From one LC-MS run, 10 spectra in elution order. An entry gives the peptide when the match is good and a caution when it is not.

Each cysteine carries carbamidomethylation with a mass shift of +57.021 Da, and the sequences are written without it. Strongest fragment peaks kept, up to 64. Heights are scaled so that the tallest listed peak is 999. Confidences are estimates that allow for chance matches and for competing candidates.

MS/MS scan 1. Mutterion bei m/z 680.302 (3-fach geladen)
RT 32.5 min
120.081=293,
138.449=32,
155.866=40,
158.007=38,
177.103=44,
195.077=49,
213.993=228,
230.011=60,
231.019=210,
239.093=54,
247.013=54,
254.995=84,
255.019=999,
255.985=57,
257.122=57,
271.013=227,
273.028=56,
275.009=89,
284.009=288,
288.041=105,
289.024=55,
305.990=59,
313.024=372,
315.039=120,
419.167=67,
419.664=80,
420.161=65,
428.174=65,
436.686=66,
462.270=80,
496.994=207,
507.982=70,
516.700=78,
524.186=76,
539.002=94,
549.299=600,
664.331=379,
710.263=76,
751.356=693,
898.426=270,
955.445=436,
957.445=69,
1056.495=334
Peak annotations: y4 462.270, y5 549.299, y6 664.331, y7 751.356, y8 898.426, y9 955.445, y10 1056.495, b7 2+ 428.174, b6-NH3 710.263, b7-H2O 2+ 419.167, b7-NH3 2+ 419.664, imm F 120.081
Call: QM(+15.99)EHANQQTGFSDSSSLR - high, 90%

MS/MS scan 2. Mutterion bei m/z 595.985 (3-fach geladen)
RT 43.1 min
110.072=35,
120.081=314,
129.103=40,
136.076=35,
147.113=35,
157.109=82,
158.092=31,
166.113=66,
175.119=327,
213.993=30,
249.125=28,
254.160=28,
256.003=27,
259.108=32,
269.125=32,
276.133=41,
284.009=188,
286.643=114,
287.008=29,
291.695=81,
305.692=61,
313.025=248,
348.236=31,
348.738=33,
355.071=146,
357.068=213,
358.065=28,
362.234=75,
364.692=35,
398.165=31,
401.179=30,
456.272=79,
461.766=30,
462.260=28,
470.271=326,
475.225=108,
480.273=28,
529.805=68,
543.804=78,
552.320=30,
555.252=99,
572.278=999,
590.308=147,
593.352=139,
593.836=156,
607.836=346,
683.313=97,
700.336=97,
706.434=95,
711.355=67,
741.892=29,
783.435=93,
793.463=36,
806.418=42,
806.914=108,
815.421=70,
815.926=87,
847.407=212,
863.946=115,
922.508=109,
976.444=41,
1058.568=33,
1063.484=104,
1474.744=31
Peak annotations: y1 175.119, y4 475.225, y5 572.278, y5 2+ 286.643, y6 700.336, y7 847.407, y8 976.444, y9 1063.484, y14 2+ 815.421, b2 2+ 157.109, b5 2+ 305.692, b6 2+ 362.234, b8 2+ 470.271, b9 2+ 543.804, b10 2+ 607.836, b13 2+ 741.892, b14 2+ 806.418, y1-NH3 158.092, y3-NH3 401.179, y5-NH3 555.252, y6-NH3 683.313, y14-NH3 2+ 806.914, b5-NH3 593.352, b6-NH3 706.434, b7-NH3 793.463, b8-NH3 922.508, p-NH3 3+ 590.308, internal RP 254.160, internal PGN 269.125, internal FQ 276.133, internal PGNE 398.165, imm F 120.081, y14 2+ iso1 815.926
Call: RRPSLLSEFQPGNER - very high, 99%

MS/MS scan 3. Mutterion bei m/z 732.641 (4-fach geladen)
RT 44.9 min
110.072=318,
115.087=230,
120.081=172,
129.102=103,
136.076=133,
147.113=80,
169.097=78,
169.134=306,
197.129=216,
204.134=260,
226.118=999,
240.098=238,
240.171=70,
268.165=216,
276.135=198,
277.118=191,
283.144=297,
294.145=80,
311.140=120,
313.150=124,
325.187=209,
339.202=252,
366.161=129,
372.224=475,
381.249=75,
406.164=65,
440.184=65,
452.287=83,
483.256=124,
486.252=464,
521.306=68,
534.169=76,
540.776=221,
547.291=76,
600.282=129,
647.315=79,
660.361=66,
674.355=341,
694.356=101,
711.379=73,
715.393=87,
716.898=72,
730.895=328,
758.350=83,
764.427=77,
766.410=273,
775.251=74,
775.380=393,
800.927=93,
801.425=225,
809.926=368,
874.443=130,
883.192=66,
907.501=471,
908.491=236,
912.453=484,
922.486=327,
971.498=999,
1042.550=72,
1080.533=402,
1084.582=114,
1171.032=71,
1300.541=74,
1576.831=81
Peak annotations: y1 147.113, y2 204.134, y4 372.224, y6 647.315, y8 874.443, y9 971.498, y9 2+ 486.252, y10 1084.582, b3 366.161, b7 775.380, b8 912.453, b10 1080.533, b10 2+ 540.776, b13 2+ 674.355, b14 2+ 730.895, b15 2+ 766.410, b16 2+ 809.926, b18 2+ 922.486, y1-H2O 129.102, y5-NH3 483.256, y7-CH4SO 711.379, y7-NH3 758.350, y9-CH4SO 907.501, b16-H2O 2+ 800.927, b16-NH3 2+ 801.425, internal PA 169.097, internal PV-CO 169.134, internal PV 197.129, internal PQ 226.118, internal PGL 268.165, internal SPQ 313.150, internal PVQ 325.187, internal PQL 339.202, internal PGLL 381.249, internal PGLLA 452.287, internal PVQM(+15.99)Q 600.282, imm H 110.072
Call: PMHPQALHPAPGLLASPQLPVQM(+15.99)QPAGK - very high, 99%

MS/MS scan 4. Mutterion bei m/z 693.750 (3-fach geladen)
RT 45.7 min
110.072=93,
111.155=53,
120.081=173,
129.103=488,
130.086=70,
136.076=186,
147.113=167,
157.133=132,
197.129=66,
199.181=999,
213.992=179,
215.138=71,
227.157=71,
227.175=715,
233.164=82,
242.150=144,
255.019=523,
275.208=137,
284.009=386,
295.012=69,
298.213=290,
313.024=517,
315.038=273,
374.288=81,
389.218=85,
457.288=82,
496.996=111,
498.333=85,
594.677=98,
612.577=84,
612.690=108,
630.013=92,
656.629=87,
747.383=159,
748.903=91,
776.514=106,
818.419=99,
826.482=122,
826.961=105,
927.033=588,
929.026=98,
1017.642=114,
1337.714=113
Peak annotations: y1 147.113, y2 275.208, y8 1017.642, y14 3+ 594.677, y15 2+ 927.033, b2 227.175, b3 298.213, y1-H2O 129.103, y1-NH3 130.086, a2 199.181, internal LQ 242.150, internal QLF 389.218, imm H 110.072, imm F 120.081
Call: LLALQEEKHQLFLQLKK - high, 90%

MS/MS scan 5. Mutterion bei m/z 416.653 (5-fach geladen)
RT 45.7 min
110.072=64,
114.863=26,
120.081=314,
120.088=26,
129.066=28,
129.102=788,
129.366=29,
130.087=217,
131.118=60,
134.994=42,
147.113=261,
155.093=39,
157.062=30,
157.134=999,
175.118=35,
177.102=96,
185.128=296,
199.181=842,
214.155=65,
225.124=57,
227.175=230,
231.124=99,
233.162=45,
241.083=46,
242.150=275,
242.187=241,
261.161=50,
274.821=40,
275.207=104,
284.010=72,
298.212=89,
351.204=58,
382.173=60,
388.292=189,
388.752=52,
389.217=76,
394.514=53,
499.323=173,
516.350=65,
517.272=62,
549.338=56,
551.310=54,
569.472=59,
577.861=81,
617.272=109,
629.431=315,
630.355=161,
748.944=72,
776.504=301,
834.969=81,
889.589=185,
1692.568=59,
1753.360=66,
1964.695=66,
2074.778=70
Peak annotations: y1 147.113, y2 275.207, y3 388.292, y4 516.350, y5 629.431, y6 776.504, y6 2+ 388.752, y7 889.589, y9 2+ 577.861, y13 2+ 834.969, b2 227.175, b3 298.212, y1-H2O 129.102, y1-NH3 130.087, y4-NH3 499.323, a2 199.181, internal LA-CO 157.134, internal LA 185.128, internal LQ-CO 214.155, internal LQ 242.150, internal LK 242.187, internal LF 261.161, internal QLF 389.217, imm H 110.072, imm F 120.081
Call: LLALQEEKHQLFLQLKK - very high, 99%

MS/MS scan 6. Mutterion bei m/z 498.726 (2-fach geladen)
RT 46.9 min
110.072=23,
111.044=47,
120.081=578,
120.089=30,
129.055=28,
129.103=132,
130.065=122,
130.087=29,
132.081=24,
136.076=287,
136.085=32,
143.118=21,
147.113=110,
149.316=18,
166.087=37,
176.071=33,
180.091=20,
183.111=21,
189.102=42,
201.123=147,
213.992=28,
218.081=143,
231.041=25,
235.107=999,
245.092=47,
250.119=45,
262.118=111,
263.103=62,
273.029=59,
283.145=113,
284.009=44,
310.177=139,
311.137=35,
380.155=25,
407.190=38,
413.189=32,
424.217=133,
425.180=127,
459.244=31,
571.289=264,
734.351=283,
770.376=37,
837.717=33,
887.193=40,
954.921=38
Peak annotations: y1 147.113, y2 310.177, y3 424.217, y4 571.289, y5 734.351, b2 263.103, y1-H2O 129.103, y1-NH3 130.087, y3-NH3 407.190, b2-H2O 245.092, a2 235.107, internal FN 262.118, internal FY-CO 283.145, internal FY 311.137, internal YFN 425.180, imm F 120.081, imm Y 136.076
Call: N(+0.98)FYFNYK - very high, 99%

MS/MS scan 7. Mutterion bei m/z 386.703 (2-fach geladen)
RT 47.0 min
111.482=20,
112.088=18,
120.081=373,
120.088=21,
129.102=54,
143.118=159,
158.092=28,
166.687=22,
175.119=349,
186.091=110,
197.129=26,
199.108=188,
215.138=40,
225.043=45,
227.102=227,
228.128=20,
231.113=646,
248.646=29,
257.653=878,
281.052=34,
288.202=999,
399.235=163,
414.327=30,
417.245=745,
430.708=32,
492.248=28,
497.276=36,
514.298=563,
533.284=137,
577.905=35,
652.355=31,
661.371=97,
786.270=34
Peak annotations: y1 175.119, y2 288.202, y3 417.245, y4 514.298, y4 2+ 257.653, y5 661.371, y1-NH3 158.092, y3-H2O 399.235, y4-NH3 497.276, y4-H2O 2+ 248.646, a2 231.113, internal PE-CO 199.108, internal PE 227.102, imm R-NH3 112.088, imm F 120.081
Call: (-17.03)-QFPEIR - low, 50% / (-17.03)-QFPELR - low, 50%

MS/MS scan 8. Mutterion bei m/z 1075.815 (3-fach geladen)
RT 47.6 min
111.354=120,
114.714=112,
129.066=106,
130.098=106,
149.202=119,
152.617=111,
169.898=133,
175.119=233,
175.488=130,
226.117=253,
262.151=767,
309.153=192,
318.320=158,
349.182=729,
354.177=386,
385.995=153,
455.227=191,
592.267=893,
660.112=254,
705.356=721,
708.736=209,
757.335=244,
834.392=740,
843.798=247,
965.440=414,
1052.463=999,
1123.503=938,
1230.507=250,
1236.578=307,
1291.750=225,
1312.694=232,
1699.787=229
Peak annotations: y1 175.119, y2 262.151, y3 349.182, y5 592.267, y6 705.356, y7 834.392, y8 965.440, y9 1052.463, y10 1123.503, y11 1236.578, b12-NH3 1230.507, internal PQ 226.117, internal PQQ 354.177, internal TPQQ 455.227
Call: SMANEANSEEAITPQQSAELASMELNESSR picked at isotope +1 - moderate, 80% / anything else - very low, 20%

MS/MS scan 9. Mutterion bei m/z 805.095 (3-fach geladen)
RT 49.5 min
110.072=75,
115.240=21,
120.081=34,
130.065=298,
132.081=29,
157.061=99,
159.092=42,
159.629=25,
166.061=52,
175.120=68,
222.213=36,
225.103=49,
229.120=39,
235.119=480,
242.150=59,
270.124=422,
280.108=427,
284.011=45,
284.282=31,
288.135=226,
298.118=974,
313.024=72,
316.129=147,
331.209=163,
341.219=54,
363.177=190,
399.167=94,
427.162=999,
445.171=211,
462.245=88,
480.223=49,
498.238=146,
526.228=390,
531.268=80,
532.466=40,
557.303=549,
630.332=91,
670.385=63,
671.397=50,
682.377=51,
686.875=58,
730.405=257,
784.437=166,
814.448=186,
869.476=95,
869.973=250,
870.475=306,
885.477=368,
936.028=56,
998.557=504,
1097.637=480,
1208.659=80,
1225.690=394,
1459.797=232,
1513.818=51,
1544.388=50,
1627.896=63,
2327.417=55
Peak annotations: y1 175.120, y3 331.209, y5 557.303, y6 670.385, y7 784.437, y8 885.477, y9 998.557, y10 1097.637, y11 1225.690, y13 1459.797, y13 2+ 730.405, y15 1627.896, y15 2+ 814.448, b2 316.129, b3 445.171, y11-NH3 1208.659, y14-NH3 1513.818, y16-H2O 2+ 869.476, y16-NH3 2+ 869.973, b2-H2O 298.118, b3-H2O 427.162, b4-H2O 526.228, a2 288.135, internal EV 229.120, internal PH 235.119, internal LQ 242.150, internal VLQ 341.219, internal PHQ 363.177, internal PHQV 462.245, internal PAPHQ 531.268, internal PAPHQV 630.332, imm H 110.072, imm W 159.092, y16-NH3 2+ iso1 870.475
Call: EWEVLQPAPHQVITNLPEGVR picked at isotope +1 - high, 90%

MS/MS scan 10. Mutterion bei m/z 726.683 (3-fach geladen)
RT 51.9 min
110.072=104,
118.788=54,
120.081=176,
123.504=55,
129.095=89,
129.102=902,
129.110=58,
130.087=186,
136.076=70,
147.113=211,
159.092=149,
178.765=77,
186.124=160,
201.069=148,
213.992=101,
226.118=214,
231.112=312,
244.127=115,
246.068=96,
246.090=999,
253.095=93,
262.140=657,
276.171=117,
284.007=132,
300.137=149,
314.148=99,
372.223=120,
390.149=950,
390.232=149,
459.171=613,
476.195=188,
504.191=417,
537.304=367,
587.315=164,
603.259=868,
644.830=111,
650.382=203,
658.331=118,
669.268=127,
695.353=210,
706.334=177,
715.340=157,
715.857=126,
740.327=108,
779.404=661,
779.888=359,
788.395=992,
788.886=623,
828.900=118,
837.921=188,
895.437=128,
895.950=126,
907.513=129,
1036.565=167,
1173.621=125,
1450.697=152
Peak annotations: y1 147.113, y2 262.140, y3 390.232, y4 537.304, y5 650.382, y7 907.513, y8 1036.565, y9 1173.621, y9 2+ 587.315, y10 2+ 644.830, y11 2+ 695.353, y12 2+ 788.395, y13 2+ 837.921, b3 390.149, b4 504.191, b5 603.259, y1-H2O 129.102, y1-NH3 130.087, y2-H2O 244.127, y3-H2O 372.223, y12-NH3 2+ 779.888, a2 231.112, a4 476.195, internal MN 246.090, internal DH 253.095, internal FK 276.171, imm H 110.072, imm F 120.081, imm W 159.092
Call: (-17.03)-QFMNVWTDHEKEIFKDK - very high, 99%

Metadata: Sampled organism(s): Homo sapiens. The protein sample was treated with trypsin for digestion. Precursor fragmentation: HCD.